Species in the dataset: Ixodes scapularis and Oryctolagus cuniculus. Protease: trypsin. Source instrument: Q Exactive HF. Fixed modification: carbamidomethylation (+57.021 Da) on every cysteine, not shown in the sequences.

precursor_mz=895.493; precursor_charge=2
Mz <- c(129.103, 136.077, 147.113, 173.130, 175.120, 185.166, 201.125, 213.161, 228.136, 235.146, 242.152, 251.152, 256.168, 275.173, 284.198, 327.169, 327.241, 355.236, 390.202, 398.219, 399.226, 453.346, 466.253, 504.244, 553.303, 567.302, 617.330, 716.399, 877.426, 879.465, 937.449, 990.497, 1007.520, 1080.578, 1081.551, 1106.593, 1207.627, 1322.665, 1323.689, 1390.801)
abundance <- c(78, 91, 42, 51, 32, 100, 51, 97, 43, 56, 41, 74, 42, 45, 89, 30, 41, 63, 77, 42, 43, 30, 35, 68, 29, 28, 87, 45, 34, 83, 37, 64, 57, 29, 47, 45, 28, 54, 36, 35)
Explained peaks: 147.113 (y1 +K) | 275.173 (y3 +GA) | 390.202 (y4 +N[+0.9840]) | 504.244 (y5 +N) | 617.330 (y6 +L) | 716.399 (y7 +V) | 879.465 (y8 +Y) | 1007.520 (y9 +Q) | 1106.593 (y10 +V) | 1322.665 (y12 +DT) | 213.161 (b2 +IV) | 284.198 (b3 +A) | 355.236 (b4 +A) | 129.103 (y1-H2O) | 201.125 (y2-NH3) | 990.497 (y9-NH3) | 185.166 (a2) | 327.241 (a4) | 228.136 (internal VQ) | 242.152 (internal VAA) | 256.168 (internal AAL) | 136.077 (immonium Y)
Candidates:
- IVAALDTVQYVLNN[+0.9840]GAK | secure
Modified residues: deamidation on N14; Formula: C80H132N20O26; Calculated mass: 1788.9622 Da; Bonds covered: 13 of 16; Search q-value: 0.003; Protein match: Phosphoglycerate kinase (IscW_ISCW015616, B7P585); Location: 39-55; Species: Ixodes scapularis; Observed mass: 1788.971 Da; Stretches of unproven order: I1-V2, D6-T7, G15-A16